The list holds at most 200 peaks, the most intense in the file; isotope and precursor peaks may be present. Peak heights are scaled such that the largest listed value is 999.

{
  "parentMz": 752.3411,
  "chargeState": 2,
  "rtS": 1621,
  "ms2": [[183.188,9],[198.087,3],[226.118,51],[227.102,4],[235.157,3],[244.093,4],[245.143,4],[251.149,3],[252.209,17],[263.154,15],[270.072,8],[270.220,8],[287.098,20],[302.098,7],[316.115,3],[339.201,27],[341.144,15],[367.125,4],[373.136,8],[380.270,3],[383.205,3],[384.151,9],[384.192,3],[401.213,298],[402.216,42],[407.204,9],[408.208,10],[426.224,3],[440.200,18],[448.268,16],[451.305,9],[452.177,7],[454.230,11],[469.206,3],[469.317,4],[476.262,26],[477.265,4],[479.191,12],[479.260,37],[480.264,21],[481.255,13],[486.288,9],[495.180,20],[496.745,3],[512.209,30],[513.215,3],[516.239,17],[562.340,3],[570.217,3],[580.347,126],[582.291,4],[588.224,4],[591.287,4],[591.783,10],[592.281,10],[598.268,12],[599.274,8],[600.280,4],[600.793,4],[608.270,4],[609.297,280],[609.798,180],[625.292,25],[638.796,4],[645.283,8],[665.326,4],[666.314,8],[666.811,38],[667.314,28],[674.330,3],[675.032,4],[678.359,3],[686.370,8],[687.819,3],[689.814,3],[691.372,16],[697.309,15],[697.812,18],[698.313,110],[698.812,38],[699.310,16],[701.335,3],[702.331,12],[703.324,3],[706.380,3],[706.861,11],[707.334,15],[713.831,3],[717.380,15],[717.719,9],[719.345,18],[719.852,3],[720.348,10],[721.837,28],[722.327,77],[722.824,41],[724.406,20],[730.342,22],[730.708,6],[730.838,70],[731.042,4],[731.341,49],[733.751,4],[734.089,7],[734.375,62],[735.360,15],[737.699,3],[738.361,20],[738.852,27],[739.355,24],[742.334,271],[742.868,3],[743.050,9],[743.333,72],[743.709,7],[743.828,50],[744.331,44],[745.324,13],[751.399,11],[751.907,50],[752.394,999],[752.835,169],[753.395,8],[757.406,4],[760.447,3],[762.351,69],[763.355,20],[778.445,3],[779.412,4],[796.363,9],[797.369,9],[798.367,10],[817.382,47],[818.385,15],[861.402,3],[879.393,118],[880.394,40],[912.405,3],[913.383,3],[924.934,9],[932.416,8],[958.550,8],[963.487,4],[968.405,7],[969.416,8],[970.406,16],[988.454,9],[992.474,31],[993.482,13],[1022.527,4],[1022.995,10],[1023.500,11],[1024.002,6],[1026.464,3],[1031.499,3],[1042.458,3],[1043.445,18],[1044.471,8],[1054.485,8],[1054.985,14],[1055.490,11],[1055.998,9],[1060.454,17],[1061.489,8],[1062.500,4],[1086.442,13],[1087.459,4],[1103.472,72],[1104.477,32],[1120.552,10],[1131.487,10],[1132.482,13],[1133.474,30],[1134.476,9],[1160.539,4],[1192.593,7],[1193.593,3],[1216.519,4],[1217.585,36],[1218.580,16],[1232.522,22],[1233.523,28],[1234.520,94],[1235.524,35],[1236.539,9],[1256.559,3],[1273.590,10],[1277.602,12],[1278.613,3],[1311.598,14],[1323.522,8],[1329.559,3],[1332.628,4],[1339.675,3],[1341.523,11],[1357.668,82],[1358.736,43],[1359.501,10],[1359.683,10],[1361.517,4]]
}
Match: [Carbamyl]-QDPQLHPEDPER (confidence 99%)
Modifications: carbamylation on the N-terminus | Calculated monoisotopic mass: 1502.6750 Da | Precursor mass error: -4.9 ppm | Bond coverage: 10 of 11 | Protein match: Large ribosomal subunit protein bL28m (MRPL28, Q13084) | Residues: 172-183 | Protein's organism: Homo sapiens | Residues whose order the peaks leave open: P10-E11
Fragment ions: 401.213: y3, 516.239: y4, 645.283: y5, 742.334: y6, 879.393: y7, 440.200: y7 2+, 992.474: y8, 496.745: y8 2+, 1217.585: y10, 609.297: y10 2+, 666.811: y11 2+, 287.098: b2, 384.151: b3, 512.209: b4, 625.292: b5, 762.351: b6, 988.454: b8, 1103.472: b9, 1329.559: b11, 383.205: y3-H2O, 270.072: b2-NH3, 367.125: b3-NH3, 495.180: b4-NH3, 608.270: b5-NH3, 745.324: b6-NH3, 1086.442: b9-NH3, 226.118: PQ internal, 227.102: PE internal, 251.149: LH internal, 339.201: PQL internal, 341.144: DPQ internal, 454.230: DPQL internal, 476.262: PQLH internal, 479.191: HPED internal, 402.216: y3 13C, 477.265: PQLH internal 13C, 513.215: b4 13C, 609.798: y10 2+ 13C, 667.314: y11 2+ 13C, 743.333: y6 13C, 744.331: y6 13C2, 763.355: b6 13C, 880.394: y7 13C, 993.482: y8 13C, 1104.477: b9 13C, 1218.580: y10 13C

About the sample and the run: This sample is of Homo sapiens origin. Experimental condition: strain: BT-474; material: cultured breast cancer cells; extract: full proteome, hydrophilic strong anion exchange fractionation; fraction: 17. The protease here was trypsin. Ion dissociation was performed by HCD.